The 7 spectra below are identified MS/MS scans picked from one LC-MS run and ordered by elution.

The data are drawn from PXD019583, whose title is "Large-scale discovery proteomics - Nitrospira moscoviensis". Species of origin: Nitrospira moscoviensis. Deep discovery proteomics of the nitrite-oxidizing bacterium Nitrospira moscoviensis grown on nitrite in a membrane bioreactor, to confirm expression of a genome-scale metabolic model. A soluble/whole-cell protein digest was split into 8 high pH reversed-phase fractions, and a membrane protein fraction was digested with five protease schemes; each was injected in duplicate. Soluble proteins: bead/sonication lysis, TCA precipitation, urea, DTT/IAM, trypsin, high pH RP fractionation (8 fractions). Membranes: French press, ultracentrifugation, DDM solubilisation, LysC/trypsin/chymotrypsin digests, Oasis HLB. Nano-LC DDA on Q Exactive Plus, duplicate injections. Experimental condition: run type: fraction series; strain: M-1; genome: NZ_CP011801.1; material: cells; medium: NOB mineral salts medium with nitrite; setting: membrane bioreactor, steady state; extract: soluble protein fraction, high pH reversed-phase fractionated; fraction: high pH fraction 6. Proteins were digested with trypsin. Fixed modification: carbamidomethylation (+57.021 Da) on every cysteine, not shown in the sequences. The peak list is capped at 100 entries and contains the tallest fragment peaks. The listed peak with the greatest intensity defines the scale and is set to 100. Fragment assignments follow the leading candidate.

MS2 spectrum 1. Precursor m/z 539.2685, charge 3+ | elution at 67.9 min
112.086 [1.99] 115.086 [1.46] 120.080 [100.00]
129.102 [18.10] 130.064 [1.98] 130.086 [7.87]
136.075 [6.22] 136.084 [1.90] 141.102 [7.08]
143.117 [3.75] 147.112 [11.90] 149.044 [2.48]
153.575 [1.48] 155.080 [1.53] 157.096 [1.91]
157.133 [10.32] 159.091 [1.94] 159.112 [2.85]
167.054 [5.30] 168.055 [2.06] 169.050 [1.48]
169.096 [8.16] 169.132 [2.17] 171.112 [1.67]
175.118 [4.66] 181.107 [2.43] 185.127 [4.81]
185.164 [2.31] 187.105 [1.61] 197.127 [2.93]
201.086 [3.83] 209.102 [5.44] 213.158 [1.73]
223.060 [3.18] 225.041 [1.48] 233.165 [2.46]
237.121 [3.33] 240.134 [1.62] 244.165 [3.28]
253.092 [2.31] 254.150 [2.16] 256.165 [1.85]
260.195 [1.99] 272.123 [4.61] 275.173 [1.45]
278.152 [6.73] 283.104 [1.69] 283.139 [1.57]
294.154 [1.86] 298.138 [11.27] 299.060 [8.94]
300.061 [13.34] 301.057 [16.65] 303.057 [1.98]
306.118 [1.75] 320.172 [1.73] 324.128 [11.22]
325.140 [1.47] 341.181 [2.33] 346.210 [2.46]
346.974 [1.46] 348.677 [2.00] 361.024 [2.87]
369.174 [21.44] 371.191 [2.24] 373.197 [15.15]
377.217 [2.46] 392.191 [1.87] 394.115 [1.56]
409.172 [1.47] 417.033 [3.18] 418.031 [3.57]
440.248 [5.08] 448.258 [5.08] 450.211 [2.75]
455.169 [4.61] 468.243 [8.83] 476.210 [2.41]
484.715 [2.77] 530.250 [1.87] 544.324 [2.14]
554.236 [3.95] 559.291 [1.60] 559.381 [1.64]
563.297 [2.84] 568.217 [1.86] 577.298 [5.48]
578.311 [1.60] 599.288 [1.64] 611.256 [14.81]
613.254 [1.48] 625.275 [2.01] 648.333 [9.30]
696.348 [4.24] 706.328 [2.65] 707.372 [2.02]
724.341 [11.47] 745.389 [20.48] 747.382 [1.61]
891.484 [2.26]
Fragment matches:
147.112 y1 +K
278.152 y2 +M
377.217 y3 +V
448.258 y4 +A
577.298 y5 +E
648.333 y6 +A
745.389 y7 +P
373.197 y7^2+
209.102 b2 +AH
324.128 b3 +D
455.169 b4 +M
554.236 b5 +V
611.256 b6 +G
724.341 b7 +L
129.102 y1-H2O
130.086 y1-NH3
559.291 y5-H2O
306.118 b3-H2O
706.328 b7-H2O
181.107 a2
696.348 a7
141.102 PA-CO internal
143.117 GL-CO internal
157.096 VG internal
169.096 PA internal
171.112 GL internal
201.086 AE internal
253.092 HD internal
272.123 AEA internal
298.138 PAE internal
369.174 PAEA internal
371.191 AEAV internal
468.243 PAEAV internal
120.080 Imm-F
Putative IDs:
* AHDMVGLFPAEAVMK	99%
Mods: none; Molecular formula: C72H114N18O20S2; Protein: Cobyrinate a,c-diamide synthase (cbiA, A0A0K2GBA6); Position in protein: 351-365; Measured neutral mass: 1614.784 Da

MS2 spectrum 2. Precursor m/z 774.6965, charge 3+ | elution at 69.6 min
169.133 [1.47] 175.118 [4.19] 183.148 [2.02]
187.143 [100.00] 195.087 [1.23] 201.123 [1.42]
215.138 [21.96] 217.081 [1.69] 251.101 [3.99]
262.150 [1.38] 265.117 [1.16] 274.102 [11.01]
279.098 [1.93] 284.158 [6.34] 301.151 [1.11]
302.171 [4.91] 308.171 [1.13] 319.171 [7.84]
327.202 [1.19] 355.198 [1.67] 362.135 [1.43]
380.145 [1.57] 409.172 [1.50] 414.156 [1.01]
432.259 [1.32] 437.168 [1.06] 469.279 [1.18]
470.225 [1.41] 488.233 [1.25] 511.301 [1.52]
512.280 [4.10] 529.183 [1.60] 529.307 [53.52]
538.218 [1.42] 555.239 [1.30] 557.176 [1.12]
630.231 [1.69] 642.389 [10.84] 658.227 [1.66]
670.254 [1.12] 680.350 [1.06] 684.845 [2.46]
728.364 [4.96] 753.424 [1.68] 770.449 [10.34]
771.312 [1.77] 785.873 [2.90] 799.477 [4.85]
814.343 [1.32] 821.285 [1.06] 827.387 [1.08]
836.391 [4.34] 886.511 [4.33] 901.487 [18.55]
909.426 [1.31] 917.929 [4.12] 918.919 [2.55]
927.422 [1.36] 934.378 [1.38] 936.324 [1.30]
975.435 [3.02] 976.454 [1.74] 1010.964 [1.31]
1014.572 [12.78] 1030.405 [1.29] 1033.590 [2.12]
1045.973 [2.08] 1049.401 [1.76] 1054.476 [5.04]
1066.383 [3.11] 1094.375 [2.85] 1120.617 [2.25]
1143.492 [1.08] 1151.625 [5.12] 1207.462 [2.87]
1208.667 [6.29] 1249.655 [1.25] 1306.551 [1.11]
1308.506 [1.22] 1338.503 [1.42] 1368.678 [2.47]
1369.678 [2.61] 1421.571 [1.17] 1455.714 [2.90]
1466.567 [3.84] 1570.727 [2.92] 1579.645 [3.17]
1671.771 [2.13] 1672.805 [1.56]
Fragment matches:
175.118 y1 +R
262.150 y2 +S
319.171 y3 +G
432.259 y4 +I
529.307 y5 +P
642.389 y6 +I
770.449 y7 +Q
901.487 y8 +M
1014.572 y9 +L
1151.625 y10 +H
1368.678 y12 +CG
684.845 y12^2+
1455.714 y13 +S
728.364 y13^2+
1570.727 y14 +D
785.873 y14^2+
1671.771 y15 +T
836.391 y15^2+
917.929 y16^2+ +Y
975.435 y17^2+ +D
1010.964 y18^2+ +A
1054.476 y19^2+ +S
215.138 b2 +TL
302.171 b3 +S
488.233 b5 +AD
1308.506 b12
511.301 y5-H2O
512.280 y5-NH3
753.424 y7-NH3
827.387 y15-H2O^2+
909.426 y16-NH3^2+
1045.973 y19-NH3^2+
284.158 b3-H2O
355.198 b4-H2O
470.225 b5-H2O
187.143 a2
195.087 GH internal
201.123 LS internal
217.081 TD internal
251.101 DY-CO internal
265.117 YT internal
274.102 SAD internal
279.098 DY internal
308.171 GHL internal
362.135 DYT-H2O internal
380.145 DYT internal
437.168 SADY internal
1369.678 y12 13C
Putative IDs:
* TLSADYTDSCGHLMQIPIGSR	99%
Mods: only the fixed ones; Molecular formula: C97H156N28O34S2; Protein: Peptidase C14 caspase domain-containing protein (NITMOv2_3684, A0A0K2GGK9); Position in protein: 60-80; Measured neutral mass: 2321.068 Da
Probably co-isolated: TAQESFSPPAFIVR (2+), giving b3 301.151, y7 799.477, y8 886.511, y10 1120.617, y11 1249.655

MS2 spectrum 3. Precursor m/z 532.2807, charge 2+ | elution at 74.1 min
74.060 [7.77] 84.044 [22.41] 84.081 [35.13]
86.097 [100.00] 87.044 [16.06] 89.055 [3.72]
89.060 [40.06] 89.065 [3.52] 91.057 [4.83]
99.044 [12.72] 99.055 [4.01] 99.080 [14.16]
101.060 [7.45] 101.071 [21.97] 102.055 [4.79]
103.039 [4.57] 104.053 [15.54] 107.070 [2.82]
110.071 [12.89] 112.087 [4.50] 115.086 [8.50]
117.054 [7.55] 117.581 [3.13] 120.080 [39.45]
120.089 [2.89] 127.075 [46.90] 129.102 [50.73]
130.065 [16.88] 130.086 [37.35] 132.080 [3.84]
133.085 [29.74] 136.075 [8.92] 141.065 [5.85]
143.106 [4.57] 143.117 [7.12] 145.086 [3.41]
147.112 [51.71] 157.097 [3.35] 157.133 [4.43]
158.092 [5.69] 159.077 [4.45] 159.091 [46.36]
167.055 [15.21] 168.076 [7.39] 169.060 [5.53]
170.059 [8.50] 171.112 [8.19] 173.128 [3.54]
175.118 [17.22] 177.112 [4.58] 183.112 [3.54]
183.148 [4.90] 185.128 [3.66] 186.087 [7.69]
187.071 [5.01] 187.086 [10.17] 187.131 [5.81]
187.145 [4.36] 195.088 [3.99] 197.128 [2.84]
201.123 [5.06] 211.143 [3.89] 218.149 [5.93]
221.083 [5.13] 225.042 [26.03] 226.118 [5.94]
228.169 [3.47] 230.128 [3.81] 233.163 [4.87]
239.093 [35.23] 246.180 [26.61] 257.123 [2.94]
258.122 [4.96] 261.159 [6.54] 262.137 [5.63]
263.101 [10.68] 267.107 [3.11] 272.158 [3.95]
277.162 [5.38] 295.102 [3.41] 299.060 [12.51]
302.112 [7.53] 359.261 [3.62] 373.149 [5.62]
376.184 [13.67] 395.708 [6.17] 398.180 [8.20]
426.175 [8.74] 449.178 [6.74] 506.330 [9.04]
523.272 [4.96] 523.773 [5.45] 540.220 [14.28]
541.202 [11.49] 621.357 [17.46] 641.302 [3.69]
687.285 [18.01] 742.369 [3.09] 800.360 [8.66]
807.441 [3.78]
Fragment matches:
147.112 y1 +K
246.180 y2 +V
359.261 y3 +L
506.330 y4 +F
621.357 y5 +D
807.441 y6 +W
186.087 b2 +QG
257.123 b3 +A
129.102 y1-H2O
130.086 y1-NH3
228.169 y2-H2O
395.708 y6-NH3^2+
168.076 b2-H2O
169.060 b2-NH3
426.175 b4-NH3
540.220 b5-H2O
541.202 b5-NH3
687.285 b6-H2O
101.071 a1
158.092 a2
523.272 p-H2O^2+
373.149 AWD internal
376.184 DFL internal
449.178 WDF internal
84.044 Imm-Q-NH3
84.081 Imm-K-NH3
86.097 Imm-L/I
120.080 Imm-F
159.091 Imm-W
523.773 p-H2O^2+ 13C
Putative IDs:
* QGAWDFLVK	99%
Mods: none; Molecular formula: C51H74N12O13; Protein: Transcriptional regulatory protein ZraR (zraR, A0A0K2GBJ1); Position in protein: 93-101; Measured neutral mass: 1062.547 Da

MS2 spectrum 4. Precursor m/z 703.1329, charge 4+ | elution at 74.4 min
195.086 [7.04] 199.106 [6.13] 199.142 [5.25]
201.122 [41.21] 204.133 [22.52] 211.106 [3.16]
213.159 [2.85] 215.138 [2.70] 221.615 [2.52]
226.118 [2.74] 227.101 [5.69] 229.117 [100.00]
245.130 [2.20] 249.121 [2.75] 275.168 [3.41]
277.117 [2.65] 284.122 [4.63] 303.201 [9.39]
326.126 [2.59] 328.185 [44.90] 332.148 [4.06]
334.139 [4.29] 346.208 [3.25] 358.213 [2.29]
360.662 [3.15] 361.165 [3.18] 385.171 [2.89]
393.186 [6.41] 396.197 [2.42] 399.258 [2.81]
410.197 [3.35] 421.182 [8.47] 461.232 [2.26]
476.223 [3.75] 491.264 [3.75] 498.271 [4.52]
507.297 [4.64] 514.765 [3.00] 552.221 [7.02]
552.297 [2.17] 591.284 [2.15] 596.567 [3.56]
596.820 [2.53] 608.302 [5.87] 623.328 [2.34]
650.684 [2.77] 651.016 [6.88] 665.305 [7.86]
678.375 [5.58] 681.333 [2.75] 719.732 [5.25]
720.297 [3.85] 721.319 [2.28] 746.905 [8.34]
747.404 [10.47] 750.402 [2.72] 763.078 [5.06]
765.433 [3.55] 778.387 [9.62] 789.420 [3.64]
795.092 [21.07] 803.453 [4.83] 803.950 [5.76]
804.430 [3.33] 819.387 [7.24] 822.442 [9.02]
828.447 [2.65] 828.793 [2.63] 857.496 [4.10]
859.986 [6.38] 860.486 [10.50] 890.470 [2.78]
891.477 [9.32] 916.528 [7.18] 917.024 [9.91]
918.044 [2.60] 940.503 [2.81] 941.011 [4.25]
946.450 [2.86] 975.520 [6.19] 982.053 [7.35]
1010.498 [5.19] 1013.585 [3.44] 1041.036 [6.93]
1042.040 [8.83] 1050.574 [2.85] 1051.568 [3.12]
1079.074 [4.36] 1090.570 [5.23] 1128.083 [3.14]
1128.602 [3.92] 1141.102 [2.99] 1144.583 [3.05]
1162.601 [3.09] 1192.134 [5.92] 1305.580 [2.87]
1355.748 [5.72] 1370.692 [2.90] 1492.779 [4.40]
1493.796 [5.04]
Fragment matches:
204.133 y2 +GK
303.201 y3 +V
491.264 y5 +GM
857.496 y9
1013.585 y10 +R
507.297 y10^2+
1128.602 y11 +D
1355.748 y13 +NI
678.375 y13^2+
1492.779 y14 +H
746.905 y14^2+
498.271 y14^3+
803.453 y15^2+ +I
859.986 y16^2+ +L
916.528 y17^2+ +L
982.053 y18^2+ +M
1050.574 y19^2+ +H
1079.074 y20^2+ +G
719.732 y20^3+
1192.134 y22^2+ +PE
795.092 y22^3+
229.117 b2 +VE
328.185 b3 +V
211.106 b2-H2O
201.122 a2
195.086 GH internal
199.106 PE-CO internal
199.142 VV internal
213.159 VI internal
227.101 PE internal
245.130 ML internal
284.122 PEG internal
326.126 GHM internal
358.213 MLL internal
421.182 PEGH internal
552.221 PEGHM internal
665.305 PEGHML internal
747.404 y14^2+ 13C
803.950 y15^2+ 13C
860.486 y16^2+ 13C
917.024 y17^2+ 13C
Putative IDs:
* VEVVPEGHMLLIHNIDRPGVIGMVGK	99%
Mods: none; Molecular formula: C125H209N35O34S2; Protein: D-3-phosphoglycerate dehydrogenase (serA, A0A0K2GHQ9); Position in protein: 450-475; Measured neutral mass: 2808.502 Da

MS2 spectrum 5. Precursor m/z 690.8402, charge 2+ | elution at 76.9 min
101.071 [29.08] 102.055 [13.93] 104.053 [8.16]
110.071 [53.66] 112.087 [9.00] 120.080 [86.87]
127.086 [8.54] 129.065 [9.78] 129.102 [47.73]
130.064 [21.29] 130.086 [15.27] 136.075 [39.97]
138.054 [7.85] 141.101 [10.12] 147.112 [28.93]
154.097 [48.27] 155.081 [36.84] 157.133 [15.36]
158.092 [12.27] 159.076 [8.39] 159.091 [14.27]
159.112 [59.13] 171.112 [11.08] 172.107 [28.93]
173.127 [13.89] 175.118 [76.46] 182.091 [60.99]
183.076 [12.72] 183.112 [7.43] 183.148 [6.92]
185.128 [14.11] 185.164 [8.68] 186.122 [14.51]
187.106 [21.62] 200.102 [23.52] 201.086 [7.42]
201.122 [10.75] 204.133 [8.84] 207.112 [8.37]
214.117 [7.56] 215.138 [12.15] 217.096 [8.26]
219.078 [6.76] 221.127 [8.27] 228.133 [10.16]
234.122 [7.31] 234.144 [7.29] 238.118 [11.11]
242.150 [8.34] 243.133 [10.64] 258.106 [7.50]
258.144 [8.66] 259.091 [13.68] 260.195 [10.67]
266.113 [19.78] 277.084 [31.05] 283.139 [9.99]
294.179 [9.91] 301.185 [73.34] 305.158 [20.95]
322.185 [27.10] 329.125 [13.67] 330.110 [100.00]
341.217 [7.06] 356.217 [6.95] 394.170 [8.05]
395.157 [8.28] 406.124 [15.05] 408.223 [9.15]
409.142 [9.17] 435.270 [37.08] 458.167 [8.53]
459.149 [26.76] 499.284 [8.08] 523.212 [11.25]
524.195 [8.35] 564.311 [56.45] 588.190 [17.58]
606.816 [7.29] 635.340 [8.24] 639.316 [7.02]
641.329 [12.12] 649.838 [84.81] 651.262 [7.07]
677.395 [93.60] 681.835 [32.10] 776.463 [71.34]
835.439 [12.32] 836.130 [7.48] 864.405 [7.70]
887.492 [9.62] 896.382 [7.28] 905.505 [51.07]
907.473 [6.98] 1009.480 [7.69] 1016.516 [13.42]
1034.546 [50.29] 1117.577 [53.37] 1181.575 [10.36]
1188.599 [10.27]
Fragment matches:
175.118 y1 +R
322.185 y2 +F
435.270 y3 +L
564.311 y4 +E
677.395 y5 +L
776.463 y6 +V
905.505 y7 +E
1034.546 y8 +E
1181.575 y9 +M[Oxidation]
200.102 b2 +QA
158.092 y1-NH3
305.158 y2-NH3
887.492 y7-H2O
1117.577 y9-CH4SO
182.091 b2-H2O
183.076 b2-NH3
283.139 b3-CH4SO
329.125 b3-H2O
330.110 b3-NH3
458.167 b4-H2O
459.149 b4-NH3
588.190 b5-NH3
101.071 a1
172.107 a2
681.835 p-H2O^2+
215.138 LE-CO internal
219.078 AM[Oxidation] internal
243.133 LE internal
259.091 EE internal
277.084 M[Oxidation]E internal
356.217 LEL internal
406.124 M[Oxidation]EE internal
102.055 Imm-E
104.053 Imm-M
112.087 Imm-R-NH3
120.080 Imm-F
Putative IDs:
* QAM[Oxidation]EEVLELFR	99%
Mods: oxidation on M3; Molecular formula: C60H97N15O20S; Protein: Putative dCTP deaminase (NITMOv2_3786, A0A0K2GHR9); Position in protein: 239-249; Measured neutral mass: 1379.666 Da

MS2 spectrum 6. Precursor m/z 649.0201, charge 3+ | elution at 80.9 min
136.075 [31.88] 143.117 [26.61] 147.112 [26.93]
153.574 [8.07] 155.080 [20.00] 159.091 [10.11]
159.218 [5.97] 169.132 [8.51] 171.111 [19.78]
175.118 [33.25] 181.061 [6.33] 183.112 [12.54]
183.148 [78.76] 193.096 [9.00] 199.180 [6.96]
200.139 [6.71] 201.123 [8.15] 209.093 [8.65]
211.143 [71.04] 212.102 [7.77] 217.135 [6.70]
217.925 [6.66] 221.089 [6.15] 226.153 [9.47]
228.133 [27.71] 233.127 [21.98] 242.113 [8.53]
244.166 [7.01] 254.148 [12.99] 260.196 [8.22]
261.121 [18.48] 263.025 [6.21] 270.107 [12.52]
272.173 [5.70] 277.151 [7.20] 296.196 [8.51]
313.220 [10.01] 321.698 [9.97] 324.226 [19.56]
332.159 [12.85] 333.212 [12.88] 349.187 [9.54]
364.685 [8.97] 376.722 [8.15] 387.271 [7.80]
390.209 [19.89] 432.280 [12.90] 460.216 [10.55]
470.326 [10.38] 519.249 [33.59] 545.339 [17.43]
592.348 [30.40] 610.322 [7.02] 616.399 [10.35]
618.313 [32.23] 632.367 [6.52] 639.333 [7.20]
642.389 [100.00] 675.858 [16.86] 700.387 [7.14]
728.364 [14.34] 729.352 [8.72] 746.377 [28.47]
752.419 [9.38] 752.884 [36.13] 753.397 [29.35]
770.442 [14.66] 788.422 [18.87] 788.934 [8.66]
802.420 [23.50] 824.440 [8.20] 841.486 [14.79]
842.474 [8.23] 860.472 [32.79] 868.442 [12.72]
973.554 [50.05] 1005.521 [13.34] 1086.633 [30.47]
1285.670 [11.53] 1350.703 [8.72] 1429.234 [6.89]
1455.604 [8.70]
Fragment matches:
175.118 y1 +R
387.271 y3 +VL
545.339 y5 +GT
642.389 y6 +P
321.698 y6^2+
770.442 y7 +Q
841.486 y8 +A
1285.670 y12
171.111 b2 +GI
228.133 b3 +G
376.722 y7-H2O^2+
824.440 y8-NH3
143.117 a2
200.139 a3
332.159 PYA internal
460.216 PYAQ internal
136.075 Imm-Y
Putative IDs:
* GIGLGYVPSPYAQPGTVLR	99%
Mods: none; Molecular formula: C90H141N23O25; Protein: Aminomethyltransferase (gcvT, A0A0K2G6S5); Position in protein: 325-343; Measured neutral mass: 1944.038 Da
Probably co-isolated: LPLLEDAIVSVK (2+), giving y1 147.112, b2 211.143, b3 324.226, y3 333.212, y4 432.280, y6 616.399, b7 752.419, y8 860.472, y9 973.554, y10 1086.633

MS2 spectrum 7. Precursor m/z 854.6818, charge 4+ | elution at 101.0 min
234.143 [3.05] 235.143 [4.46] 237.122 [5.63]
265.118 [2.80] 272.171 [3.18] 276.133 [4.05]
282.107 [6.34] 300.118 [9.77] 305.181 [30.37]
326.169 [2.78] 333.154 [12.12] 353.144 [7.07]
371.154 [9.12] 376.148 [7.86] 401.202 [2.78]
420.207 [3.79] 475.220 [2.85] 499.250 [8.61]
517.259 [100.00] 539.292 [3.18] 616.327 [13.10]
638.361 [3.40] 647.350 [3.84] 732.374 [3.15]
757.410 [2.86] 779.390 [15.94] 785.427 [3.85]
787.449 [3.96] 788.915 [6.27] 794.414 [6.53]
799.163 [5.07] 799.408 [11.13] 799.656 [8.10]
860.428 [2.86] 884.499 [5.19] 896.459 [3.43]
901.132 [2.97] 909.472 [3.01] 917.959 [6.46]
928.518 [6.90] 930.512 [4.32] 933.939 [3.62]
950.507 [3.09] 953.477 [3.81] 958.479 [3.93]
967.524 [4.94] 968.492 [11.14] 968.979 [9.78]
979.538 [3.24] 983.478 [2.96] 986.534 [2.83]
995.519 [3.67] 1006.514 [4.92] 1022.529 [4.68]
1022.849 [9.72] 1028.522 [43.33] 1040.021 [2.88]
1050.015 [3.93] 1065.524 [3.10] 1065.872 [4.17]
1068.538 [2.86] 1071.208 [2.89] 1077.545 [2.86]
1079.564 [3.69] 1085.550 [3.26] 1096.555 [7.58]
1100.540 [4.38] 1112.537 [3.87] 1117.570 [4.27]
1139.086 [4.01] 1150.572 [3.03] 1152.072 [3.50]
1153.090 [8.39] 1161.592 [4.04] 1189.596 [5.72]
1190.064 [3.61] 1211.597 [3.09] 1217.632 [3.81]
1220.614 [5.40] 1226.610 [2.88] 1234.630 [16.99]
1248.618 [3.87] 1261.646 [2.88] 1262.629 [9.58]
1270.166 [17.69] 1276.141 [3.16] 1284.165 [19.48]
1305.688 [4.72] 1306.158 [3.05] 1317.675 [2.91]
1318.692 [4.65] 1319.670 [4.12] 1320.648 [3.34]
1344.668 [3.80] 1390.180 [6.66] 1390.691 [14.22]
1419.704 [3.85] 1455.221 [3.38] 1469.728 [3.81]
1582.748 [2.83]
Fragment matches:
305.181 y3 +SAK
420.207 y4 +D
517.259 y5 +P
616.327 y6 +V
779.390 y7 +Y
1006.514 y10 +GGI
1077.545 y11 +A
732.374 y14^2+ +ERT
788.915 y15^2+ +L
917.959 y17^2+ +EE
968.492 y18^2+ +T
1050.015 y19^2+ +Y
1100.540 y20^2+ +T
901.132 y24^3+
958.479 y26^3+ +GD
1028.522 y28^3+ +PL
1071.208 y29^3+ +Q
333.154 b3 +GFQ
1117.570 b10
1262.629 b23^2+
499.250 y5-H2O
953.477 b9-NH3
237.122 TY-CO internal
265.118 TY internal
276.133 FQ internal
282.107 PDS-H2O internal
300.118 PDS internal
371.154 PDSA internal
475.220 YVPD internal
539.292 PLGDR internal
638.361 PLGDRV internal
Putative IDs:
* GFQPLGDRVFVTYTEELERTAGGIYVPDSAK	99%
Mods: none; Molecular formula: C154H235N39O49; Protein: Co-chaperonin GroES (groS, A0A0K2GAU8); Position in protein: 14-44; Measured neutral mass: 3414.698 Da